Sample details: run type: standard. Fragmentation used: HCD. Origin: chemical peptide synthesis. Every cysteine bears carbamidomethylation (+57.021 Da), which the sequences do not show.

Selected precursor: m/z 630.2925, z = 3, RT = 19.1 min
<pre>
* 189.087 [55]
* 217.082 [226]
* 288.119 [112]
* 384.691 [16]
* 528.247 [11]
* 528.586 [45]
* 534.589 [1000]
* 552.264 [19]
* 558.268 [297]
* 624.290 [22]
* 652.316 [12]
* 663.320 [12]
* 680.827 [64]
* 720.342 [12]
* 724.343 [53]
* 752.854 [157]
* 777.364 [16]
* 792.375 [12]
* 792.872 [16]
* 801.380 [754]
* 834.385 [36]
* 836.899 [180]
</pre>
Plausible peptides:
#1 SEAPGSGGRGGAAGGGGGWTSR | 90%
Formula: C75H117N29O29; Theoretical neutral mass: 1887.8572 Da; Precursor error: -0.8 ppm; Precursor neutral mass: 1887.856 Da; Residues whose order the peaks leave open: S1-E2, G8-A13, G17-R22
Interpreted peaks: 663.320 [y(6)], 720.342 [y(7)], 777.364 [y(8)], 834.385 [y(9)], 652.316 [y(15)^2], 680.827 [y(16)^2], 724.343 [y(17)^2], 752.854 [y(18)^2], 801.380 [y(19)^2], 534.589 [y(19)^3], 836.899 [y(20)^2], 558.268 [y(20)^3], 217.082 [b(2)], 288.119 [b(3)], 528.247 [b(13)^2], 792.375 [y(19)-18^2], 792.872 [y(19)-17^2], 189.087 [a(2)], 624.290 [parent-18^3]